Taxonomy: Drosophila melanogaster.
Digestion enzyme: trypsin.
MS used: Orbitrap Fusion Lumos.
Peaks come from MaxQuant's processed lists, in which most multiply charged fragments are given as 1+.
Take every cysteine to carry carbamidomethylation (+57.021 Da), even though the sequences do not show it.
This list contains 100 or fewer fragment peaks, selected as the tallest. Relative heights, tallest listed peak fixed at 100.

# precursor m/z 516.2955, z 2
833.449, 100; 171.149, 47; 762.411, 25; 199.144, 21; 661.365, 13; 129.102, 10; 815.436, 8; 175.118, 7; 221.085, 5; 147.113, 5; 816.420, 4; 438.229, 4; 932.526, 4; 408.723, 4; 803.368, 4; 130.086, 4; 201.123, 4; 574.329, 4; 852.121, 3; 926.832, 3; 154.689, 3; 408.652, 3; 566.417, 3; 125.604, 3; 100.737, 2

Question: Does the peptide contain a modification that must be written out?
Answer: No, none.

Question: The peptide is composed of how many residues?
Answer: Length: 10 residues.

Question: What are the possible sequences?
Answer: VVATSNATLR, very strong

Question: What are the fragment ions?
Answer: 175.118 = y1 +R | 574.329 = y5 | 661.365 = y6 +S | 762.411 = y7 +T | 833.449 = y8 +A | 932.526 = y9 +V | 199.144 = b2 +VV | 815.436 = y8-H2O | 816.420 = y8-NH3 | 171.149 = a2

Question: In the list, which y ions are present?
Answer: y1, y5, y6, y7, y8 and y9.

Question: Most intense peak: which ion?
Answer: Assignment for m/z 833.449: y8, i.e. the last 8 residues (ATSNATLR), charge 1+.